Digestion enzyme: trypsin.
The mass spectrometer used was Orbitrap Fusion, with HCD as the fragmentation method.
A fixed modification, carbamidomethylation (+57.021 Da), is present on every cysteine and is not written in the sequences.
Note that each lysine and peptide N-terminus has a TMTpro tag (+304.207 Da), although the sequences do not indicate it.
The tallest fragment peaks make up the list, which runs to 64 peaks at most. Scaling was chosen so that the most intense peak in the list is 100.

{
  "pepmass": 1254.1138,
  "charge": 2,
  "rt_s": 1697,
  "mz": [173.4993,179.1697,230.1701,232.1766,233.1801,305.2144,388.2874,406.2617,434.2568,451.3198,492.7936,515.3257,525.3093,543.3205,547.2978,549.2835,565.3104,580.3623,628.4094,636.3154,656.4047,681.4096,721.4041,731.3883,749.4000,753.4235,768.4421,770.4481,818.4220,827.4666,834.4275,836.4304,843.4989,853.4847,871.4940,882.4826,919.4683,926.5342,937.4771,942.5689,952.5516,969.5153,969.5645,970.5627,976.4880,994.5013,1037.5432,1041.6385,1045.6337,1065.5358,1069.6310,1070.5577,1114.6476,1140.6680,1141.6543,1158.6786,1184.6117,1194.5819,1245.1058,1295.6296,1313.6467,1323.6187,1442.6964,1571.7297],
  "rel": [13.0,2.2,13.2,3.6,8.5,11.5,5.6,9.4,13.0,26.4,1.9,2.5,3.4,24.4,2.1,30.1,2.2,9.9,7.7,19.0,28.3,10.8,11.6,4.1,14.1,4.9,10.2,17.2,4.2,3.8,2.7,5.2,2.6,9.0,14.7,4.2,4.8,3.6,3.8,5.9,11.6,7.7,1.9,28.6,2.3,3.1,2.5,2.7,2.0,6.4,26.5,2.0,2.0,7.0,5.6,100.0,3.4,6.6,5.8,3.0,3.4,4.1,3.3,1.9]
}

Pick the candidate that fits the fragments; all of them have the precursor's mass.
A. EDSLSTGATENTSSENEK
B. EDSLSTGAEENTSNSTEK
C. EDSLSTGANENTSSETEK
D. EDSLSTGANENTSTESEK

B.

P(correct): 99%
What each peak is:
y1 451.3198
y2 580.3623
y3 681.4096
y4 768.4421
y5 882.4826
y6 969.5153
y7 1070.5577
y8 1184.6117
y9 1313.6467
y10 1442.6964
b1 434.2568
b2 549.2835
b3 636.3154
b4 749.4000
b5 836.4304
b6 937.4771
b7 994.5013
b8 1065.5358
b9 1194.5819
b10 1323.6187
y9-H2O 1295.6296
b4-H2O 731.3883
b5-H2O 818.4220
b6-H2O 919.4683
b7-H2O 976.4880
a1 406.2617
a4 721.4041
a8 1037.5432
p-H2O^2 1245.1058
intact tag 305.2144